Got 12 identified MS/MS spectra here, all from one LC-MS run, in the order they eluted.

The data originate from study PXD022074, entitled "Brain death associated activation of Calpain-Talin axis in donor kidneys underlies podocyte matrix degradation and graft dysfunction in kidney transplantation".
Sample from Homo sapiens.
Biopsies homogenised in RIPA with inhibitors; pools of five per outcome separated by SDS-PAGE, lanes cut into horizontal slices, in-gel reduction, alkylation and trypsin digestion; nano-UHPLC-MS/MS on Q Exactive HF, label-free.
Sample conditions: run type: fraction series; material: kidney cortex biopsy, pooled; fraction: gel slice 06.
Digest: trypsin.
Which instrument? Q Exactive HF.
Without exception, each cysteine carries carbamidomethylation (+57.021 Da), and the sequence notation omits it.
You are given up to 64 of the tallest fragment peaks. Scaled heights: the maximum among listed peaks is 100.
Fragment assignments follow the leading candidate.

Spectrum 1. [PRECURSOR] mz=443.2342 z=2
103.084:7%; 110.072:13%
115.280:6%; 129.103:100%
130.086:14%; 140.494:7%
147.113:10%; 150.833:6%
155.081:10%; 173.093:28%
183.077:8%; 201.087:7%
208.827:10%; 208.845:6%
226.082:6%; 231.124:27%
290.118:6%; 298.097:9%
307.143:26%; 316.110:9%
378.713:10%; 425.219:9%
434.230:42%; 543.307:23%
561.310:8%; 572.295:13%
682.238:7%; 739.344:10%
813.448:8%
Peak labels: y1 (147.113) | y2 (307.143) | y4 (572.295) | y6²⁺ (378.713) | b2 (201.087) | b6 (739.344) | y1-H2O (129.103) | y1-NH3 (130.086) | y2-NH3 (290.118) | b2-H2O (183.077) | b5-H2O (561.310) | a2 (173.093) | p-H2O²⁺ (434.230) | int. HC (298.097) | imm H (110.072)
Possible identities:
  EALKHCK - 0.99
Bond coverage: 5 of 6 | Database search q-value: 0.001 | Source protein: Superkiller complex protein 3 (SKIC3, Q6PGP7) | Measured neutral mass: 884.454 Da

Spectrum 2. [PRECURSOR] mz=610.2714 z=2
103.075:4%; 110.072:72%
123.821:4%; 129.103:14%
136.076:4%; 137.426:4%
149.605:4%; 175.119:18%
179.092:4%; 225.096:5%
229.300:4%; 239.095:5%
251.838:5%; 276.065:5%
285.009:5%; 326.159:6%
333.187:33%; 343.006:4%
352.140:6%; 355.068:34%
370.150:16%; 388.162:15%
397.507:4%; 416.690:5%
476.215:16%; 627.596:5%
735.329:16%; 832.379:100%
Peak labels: y1 (175.119) | y3 (333.187) | y7 (735.329) | y8 (832.379) | y8²⁺ (416.690) | b3 (388.162) | y9-H2O²⁺ (476.215) | b3-H2O (370.150) | int. SH (225.096) | imm H (110.072) | imm Y (136.076)
Possible identities:
  YSHPGETDGTR - 0.90
Bond coverage: 4 of 10 | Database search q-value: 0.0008 | Source protein: Protein mono-ADP-ribosyltransferase PARP4 (PARP4, Q9UKK3) | Measured neutral mass: 1218.528 Da

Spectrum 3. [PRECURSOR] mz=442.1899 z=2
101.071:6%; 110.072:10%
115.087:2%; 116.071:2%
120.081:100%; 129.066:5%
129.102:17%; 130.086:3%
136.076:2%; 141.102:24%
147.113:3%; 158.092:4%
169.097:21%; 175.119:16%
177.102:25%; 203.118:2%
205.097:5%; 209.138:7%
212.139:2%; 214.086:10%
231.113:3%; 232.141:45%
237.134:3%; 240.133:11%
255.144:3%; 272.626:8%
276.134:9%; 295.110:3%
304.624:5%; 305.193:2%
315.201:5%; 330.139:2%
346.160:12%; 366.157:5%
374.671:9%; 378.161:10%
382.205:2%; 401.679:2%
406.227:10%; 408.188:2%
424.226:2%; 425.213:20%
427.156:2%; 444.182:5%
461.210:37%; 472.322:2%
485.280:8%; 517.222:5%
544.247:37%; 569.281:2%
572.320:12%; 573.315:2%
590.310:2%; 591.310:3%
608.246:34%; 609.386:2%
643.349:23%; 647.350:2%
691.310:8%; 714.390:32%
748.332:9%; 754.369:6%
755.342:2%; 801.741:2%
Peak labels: y1 (175.119) | y2 (232.141) | y4 (461.210) | y5 (608.246) | y5²⁺ (304.624) | y6²⁺ (378.161) | b2 (129.066) | b3 (276.134) | y1-NH3 (158.092) | y3-NH3 (330.139) | y4-NH3 (444.182) | y5-CH4SO (544.247) | y5-CH4SO²⁺ (272.626) | y6-CH4SO²⁺ (346.160) | a2 (101.071) | int. GF-CO (177.102) | int. GF (205.097) | int. FM(ox) (295.110) | imm F (120.081)
Possible identities:
  AGFM(ox)NDGR - 0.99
Bond coverage: 5 of 7 | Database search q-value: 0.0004 | Source protein: Aldehyde oxidase (AOX1, Q06278) | Measured neutral mass: 882.365 Da

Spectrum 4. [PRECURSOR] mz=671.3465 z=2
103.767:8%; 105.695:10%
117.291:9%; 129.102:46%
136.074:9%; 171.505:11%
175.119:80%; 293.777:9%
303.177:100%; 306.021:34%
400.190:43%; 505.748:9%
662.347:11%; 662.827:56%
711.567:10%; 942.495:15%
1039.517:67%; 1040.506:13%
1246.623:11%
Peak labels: y1 (175.119) | y3 (303.177) | y10 (942.495) | b3 (400.190) | b10 (1039.517) | y11-NH3 (1040.506) | p-H2O²⁺ (662.347) | p-NH3²⁺ (662.827)
Possible identities:
  RQDSAGPVLDGAR - 0.90
Bond coverage: 3 of 12 | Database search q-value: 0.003 | Source protein: Cingulin-like protein 1 (CGNL1, Q0VF96) | Measured neutral mass: 1340.678 Da

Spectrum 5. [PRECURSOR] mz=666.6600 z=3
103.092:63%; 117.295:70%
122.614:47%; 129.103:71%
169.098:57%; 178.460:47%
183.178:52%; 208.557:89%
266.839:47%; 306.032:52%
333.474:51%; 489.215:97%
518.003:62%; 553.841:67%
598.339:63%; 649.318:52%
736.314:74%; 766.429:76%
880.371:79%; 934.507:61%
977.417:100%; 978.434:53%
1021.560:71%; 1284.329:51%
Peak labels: y7 (736.314) | y9 (880.371) | y10 (977.417) | y10²⁺ (489.215) | b6 (598.339) | b8 (766.429) | b10 (934.507) | b11 (1021.560)
Possible identities:
  KAVPMAPAPASPGSSNDSSAR - 0.90
Bond coverage: 6 of 20 | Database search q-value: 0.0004 | Source protein: Microtubule-associated protein 1S (MAP1S, Q66K74) | Measured neutral mass: 1996.958 Da

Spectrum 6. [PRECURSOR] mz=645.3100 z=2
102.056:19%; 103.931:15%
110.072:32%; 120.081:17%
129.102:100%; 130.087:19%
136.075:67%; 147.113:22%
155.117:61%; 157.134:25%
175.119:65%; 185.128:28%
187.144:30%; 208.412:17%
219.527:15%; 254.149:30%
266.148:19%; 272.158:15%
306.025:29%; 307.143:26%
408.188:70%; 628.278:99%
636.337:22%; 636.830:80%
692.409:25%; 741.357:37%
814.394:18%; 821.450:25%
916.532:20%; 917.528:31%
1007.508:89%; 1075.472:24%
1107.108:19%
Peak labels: y1 (147.113) | y2 (307.143) | y3 (408.188) | y5 (628.278) | y6 (741.357) | y9 (1075.472) | b3 (272.158) | y1-H2O (129.102) | y1-NH3 (130.087) | b3-H2O (254.149) | a2 (187.144) | imm Y (136.075)
Possible identities:
  ITGNYLGYTCK - 0.90
Bond coverage: 7 of 10 | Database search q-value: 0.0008 | Source protein: KN motif and ankyrin repeat domain-containing protein 1 (KANK1, Q14678) | Measured neutral mass: 1288.605 Da

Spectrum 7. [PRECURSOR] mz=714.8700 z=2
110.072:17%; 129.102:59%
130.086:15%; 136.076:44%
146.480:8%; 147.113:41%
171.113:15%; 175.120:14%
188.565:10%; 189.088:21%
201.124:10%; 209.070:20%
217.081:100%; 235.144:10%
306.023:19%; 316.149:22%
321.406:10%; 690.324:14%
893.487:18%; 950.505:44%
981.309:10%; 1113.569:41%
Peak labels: y1 (147.113) | y7 (893.487) | y8 (950.505) | y9 (1113.569) | b2 (217.081) | b3 (316.149) | y1-H2O (129.102) | y1-NH3 (130.086) | a2 (189.088) | imm Y (136.076)
Possible identities:
  SEVYGPMKNYLK - 0.90
Bond coverage: 5 of 11 | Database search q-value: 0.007 | Source protein: Aminopeptidase N (ANPEP, P15144) | Measured neutral mass: 1427.725 Da

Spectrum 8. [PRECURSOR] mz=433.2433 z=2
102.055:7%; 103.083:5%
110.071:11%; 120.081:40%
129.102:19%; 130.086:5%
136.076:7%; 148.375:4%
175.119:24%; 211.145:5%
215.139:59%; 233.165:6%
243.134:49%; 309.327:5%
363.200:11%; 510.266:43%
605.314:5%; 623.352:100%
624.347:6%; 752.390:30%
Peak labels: y1 (175.119) | y3 (363.200) | y4 (510.266) | y5 (623.352) | y6 (752.390) | b2 (243.134) | a2 (215.139) | imm E (102.055) | imm F (120.081)
Possible identities:
  LELFTSR - 0.99
Bond coverage: 5 of 6 | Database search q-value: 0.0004 | Measured neutral mass: 864.472 Da

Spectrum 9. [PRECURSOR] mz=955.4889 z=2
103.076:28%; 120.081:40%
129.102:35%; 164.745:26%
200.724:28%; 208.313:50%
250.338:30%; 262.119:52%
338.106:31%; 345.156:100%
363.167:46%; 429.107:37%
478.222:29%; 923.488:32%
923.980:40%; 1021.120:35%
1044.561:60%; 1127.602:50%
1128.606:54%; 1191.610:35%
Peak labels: y9 (1044.561) | y10 (1191.610) | b2 (262.119) | b3 (363.167) | y10-CH4SO (1127.602) | b3-H2O (345.156) | p-CH4SO²⁺ (923.488) | imm F (120.081) | y10-CH4SO isotope (1128.606)
Possible identities:
  NFTVEKM(ox)SAEINEIIR - 0.90
Bond coverage: 4 of 15 | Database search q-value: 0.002 | Source protein: Vinculin (VCL, P18206) | Measured neutral mass: 1908.963 Da

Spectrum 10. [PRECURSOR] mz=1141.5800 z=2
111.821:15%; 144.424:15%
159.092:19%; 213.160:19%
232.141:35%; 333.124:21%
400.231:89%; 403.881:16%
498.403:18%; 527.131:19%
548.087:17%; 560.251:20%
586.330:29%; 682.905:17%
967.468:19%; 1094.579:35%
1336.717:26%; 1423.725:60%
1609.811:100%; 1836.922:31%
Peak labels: y2 (232.141) | y9 (1094.579) | y11 (1336.717) | y12 (1423.725) | y13 (1609.811) | y15 (1836.922) | b3 (333.124) | b5 (560.251) | imm W (159.092)
Possible identities:
  SMNINLWSEITELLYKDGR - 0.90
Bond coverage: 8 of 18 | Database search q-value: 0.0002 | Source protein: Leucine-rich PPR motif-containing protein, mitochondrial (LRPPRC, P42704) | Measured neutral mass: 2281.145 Da

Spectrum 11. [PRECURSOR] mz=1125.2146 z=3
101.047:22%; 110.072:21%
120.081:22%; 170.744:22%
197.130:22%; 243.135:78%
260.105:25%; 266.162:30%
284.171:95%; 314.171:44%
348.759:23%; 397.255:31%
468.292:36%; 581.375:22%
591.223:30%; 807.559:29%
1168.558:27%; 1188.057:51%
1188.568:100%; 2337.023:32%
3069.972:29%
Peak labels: y2 (284.171) | y3 (397.255) | y4 (468.292) | y5 (581.375) | b2 (243.135) | b3 (314.171) | y2-H2O (266.162) | int. VP (197.130) | int. MQ (260.105) | imm H (110.072) | imm F (120.081)
Possible identities:
  IEAMQMVPVPSSTFGSFFDGDCYIILAIHK - 0.90
Bond coverage: 6 of 29 | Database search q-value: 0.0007 | Source protein: Villin-1 (VIL1, P09327) | Measured neutral mass: 3372.622 Da

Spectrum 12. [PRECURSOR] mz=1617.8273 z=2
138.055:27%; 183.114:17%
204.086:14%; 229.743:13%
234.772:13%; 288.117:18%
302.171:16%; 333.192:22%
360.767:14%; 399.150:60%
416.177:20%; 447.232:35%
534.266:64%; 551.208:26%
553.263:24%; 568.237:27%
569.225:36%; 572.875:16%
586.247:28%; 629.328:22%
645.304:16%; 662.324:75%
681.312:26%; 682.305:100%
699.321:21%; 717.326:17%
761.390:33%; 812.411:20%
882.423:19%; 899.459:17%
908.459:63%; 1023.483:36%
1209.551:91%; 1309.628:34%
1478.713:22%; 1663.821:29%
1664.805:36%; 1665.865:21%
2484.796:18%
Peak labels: y2 (333.192) | y3 (447.232) | y4 (534.266) | y5 (662.324) | y6 (761.390) | y7 (908.459) | y8 (1023.483) | y9 (1209.551) | y12 (1478.713) | y14 (1663.821) | b4 (416.177) | y5-NH3 (645.304) | b4-NH3 (399.150) | b6-H2O (586.247) | b7-H2O (699.321) | b8-H2O (812.411) | int. DAT (288.117) | int. STI (302.171)
Possible identities:
  QDATSTIISITNNVIGQGLVWDFVQSNWK - 0.90
Bond coverage: 11 of 28 | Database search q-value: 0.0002 | Source protein: Aminopeptidase N (ANPEP, P15144) | Measured neutral mass: 3233.640 Da